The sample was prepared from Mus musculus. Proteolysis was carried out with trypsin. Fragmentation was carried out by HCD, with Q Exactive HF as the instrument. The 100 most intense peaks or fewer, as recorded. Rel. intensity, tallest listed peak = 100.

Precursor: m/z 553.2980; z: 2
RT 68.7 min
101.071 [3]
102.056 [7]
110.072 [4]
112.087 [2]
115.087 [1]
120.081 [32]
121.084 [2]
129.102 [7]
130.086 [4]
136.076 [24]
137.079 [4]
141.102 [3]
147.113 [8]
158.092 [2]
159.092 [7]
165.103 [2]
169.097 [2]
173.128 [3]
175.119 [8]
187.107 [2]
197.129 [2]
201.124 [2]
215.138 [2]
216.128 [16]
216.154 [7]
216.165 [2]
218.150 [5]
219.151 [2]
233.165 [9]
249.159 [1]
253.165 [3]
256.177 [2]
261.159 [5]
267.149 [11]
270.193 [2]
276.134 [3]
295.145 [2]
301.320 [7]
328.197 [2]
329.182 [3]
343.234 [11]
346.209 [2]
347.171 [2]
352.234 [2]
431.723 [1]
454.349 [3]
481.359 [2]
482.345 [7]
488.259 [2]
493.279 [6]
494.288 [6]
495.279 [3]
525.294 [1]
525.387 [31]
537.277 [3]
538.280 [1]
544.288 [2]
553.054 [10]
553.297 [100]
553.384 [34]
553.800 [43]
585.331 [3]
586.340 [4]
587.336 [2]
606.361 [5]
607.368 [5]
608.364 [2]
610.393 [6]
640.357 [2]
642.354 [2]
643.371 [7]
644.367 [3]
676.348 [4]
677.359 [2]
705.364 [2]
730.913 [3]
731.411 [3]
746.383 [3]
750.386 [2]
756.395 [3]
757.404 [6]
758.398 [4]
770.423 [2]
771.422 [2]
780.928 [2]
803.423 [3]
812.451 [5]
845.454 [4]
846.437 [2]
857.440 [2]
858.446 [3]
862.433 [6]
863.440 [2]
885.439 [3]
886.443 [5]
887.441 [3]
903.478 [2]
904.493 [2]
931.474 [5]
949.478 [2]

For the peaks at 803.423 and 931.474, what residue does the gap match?
The gap is 128.051, which matches glutamine (Q), residue mass 128.059.

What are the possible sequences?
1. (ac)-ALWRAYQR - firm, 98%

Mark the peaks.
175.119 y1; 537.277 y4; 640.357 b5; 803.423 b6; 931.474 b7; 158.092 y1-17; 676.348 y5-17; 862.433 y6-17; 431.723 y6-17^2+; 488.259 y7-17^2+; 903.478 a7; 544.288 p-18^2+; 553.297 p^2+; 101.071 immonium Q; 112.087 immonium R-17; 136.076 immonium Y; 159.092 immonium W; 137.079 immonium Y iso1; 538.280 y4 iso1; 553.800 p^2+ iso1; 863.440 y6-17 iso1